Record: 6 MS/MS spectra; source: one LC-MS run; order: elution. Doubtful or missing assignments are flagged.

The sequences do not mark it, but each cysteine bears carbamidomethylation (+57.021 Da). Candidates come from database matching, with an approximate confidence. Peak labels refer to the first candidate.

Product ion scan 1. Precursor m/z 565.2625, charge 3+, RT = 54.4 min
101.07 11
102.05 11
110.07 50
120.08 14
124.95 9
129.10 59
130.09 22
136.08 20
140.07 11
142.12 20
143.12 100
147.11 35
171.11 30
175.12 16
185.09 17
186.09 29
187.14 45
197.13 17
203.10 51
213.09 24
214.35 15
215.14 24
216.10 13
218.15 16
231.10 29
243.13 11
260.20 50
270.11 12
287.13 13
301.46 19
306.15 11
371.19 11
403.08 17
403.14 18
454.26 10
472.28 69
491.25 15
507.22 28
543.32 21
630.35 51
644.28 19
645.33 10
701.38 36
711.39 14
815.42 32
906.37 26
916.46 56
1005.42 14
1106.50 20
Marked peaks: Q immonium (101.07) | E immonium (102.05) | H immonium (110.07) | F immonium (120.08) | y1-H2O (129.10) | y1-NH3 (130.09) | a2 (143.12) | y1 (147.11) | b2 (171.11) | y2 (218.15) | internal-GQT (287.13) | y4 (507.22) | y5 (644.28) | y7 (906.37) | y9 (1106.50)
Putative peptide: AVTEGQTVDFHCEAK picked at isotope +2 (almost certain, 99%)

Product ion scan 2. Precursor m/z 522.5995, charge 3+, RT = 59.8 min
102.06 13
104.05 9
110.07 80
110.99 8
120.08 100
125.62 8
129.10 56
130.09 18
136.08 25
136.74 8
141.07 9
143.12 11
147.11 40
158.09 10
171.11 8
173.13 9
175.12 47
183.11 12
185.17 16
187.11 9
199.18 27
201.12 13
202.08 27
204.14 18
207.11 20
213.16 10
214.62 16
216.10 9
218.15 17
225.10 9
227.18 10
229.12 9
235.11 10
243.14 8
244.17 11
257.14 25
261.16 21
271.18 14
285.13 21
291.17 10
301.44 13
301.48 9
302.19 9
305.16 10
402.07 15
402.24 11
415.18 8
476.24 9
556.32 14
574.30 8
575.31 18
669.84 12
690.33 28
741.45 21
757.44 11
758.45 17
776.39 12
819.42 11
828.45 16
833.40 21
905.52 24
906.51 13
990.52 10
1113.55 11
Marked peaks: E immonium (102.06) | F immonium (120.08) | y1-H2O (129.10) | y1-NH3 (130.09) | y1 (147.11) | y2-NH3 (201.12) | a2 (207.11) | y2 (218.15) | b2 (235.11) | internal-EAVD (415.18) | y4 (476.24) | y5 (575.31) | y6 (690.33) | b7 (776.39)
Putative peptide: FSNKVEAVDVEEAK picked at isotope +1 (almost certain, 99%)

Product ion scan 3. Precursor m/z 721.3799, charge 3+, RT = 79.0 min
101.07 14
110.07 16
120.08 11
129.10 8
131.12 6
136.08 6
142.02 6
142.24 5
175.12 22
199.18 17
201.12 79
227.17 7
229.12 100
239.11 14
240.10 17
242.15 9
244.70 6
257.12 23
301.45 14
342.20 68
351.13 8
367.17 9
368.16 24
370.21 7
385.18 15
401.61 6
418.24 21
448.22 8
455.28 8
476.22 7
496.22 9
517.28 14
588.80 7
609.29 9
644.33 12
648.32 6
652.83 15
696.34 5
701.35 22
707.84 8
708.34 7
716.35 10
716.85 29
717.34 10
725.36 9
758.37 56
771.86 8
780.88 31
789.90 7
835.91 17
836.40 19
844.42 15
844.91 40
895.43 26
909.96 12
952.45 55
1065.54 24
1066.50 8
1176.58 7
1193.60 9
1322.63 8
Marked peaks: Q immonium (101.07) | H immonium (110.07) | y1 (175.12) | internal-LL-CO (199.18) | a2 (201.12) | internal-LL (227.17) | b2 (229.12) | internal-LQ (242.15) | internal-QQ (257.12) | b3 (342.20) | internal-LQQ (370.21) | internal-QQQ (385.18) | y4 (418.24) | y9++ (448.22) | b4 (455.28) | y12-NH3++ (588.80) | y6 (644.33) | y13-NH3++ (652.83) | y7 (701.35) | y14-H2O++ (716.35) | y14-NH3++ (716.85) | y14++ (725.36) | y8 (758.37) | y15-NH3++ (780.88) | y16-H2O++ (844.42) | y16-NH3++ (844.91) | y9 (895.43) | y17++ (909.96) | y10 (952.45) | y11 (1065.54) | y12-NH3 (1176.58) | y12 (1193.60)
Putative peptide: DLLLQQQQQLGHGGPEATAR picked at isotope +2 (almost certain, 99%)

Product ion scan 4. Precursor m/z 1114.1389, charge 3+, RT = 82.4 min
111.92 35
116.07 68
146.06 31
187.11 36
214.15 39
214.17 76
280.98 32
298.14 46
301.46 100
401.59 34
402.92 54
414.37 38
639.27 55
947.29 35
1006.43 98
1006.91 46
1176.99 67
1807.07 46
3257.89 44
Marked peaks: y1 (116.07) | y2 (187.11) | b3 (298.14) | internal-PEDPEA (639.27) | b17++ (1006.43) | b20++ (1176.99)
Putative peptide: APENQEEDEEERAELNQPEDPEAAESSAGAP picked at isotope +2 (about even, 55%); other (about even, 45%)

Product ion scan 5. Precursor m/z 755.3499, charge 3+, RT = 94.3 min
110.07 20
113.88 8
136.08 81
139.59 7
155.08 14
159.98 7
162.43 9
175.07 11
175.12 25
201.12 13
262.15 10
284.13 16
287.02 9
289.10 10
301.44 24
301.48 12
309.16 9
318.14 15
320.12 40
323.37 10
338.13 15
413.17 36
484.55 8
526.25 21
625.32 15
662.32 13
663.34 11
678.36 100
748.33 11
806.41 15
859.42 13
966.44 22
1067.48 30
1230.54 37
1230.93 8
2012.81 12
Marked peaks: Y immonium (136.08) | internal-PG (155.08) | b2 (175.07) | y1 (175.12) | y2 (262.15) | internal-CQ (289.10) | internal-PGY (318.14) | b3-H2O (320.12) | b3 (338.13) | internal-PGEE (413.17) | internal-PGEEI (526.25) | internal-PGEEIV (625.32) | y6 (678.36) | y7 (806.41) | y8 (966.44) | y9 (1067.48) | y10 (1230.54)
Putative peptide: SSYAPGEEIVYTCQPGYVSR picked at isotope +1 (highly likely, 90%)

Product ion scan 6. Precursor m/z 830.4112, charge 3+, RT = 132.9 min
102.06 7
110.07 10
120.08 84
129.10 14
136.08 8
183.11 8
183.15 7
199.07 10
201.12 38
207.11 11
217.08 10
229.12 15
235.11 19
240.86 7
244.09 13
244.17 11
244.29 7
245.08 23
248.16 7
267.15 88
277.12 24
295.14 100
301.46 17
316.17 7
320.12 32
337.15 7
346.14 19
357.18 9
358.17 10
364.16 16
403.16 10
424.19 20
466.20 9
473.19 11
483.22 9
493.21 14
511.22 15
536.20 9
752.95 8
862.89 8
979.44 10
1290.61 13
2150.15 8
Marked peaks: y1-H2O (129.10) | a2 (201.12) | b2 (229.12) | y2 (248.16) | b4 (473.19) | y8 (979.44) | y11 (1290.61)
Putative peptide: DLDEILENQKPTLCELAEETK picked at isotope +1 (highly likely, 85%); other (less likely, 15%)

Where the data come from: This sample is of Sus scrofa domesticus origin. Enzymatic digestion was performed using trypsin. Note that the data were acquired on Q Exactive HF with HCD fragmentation.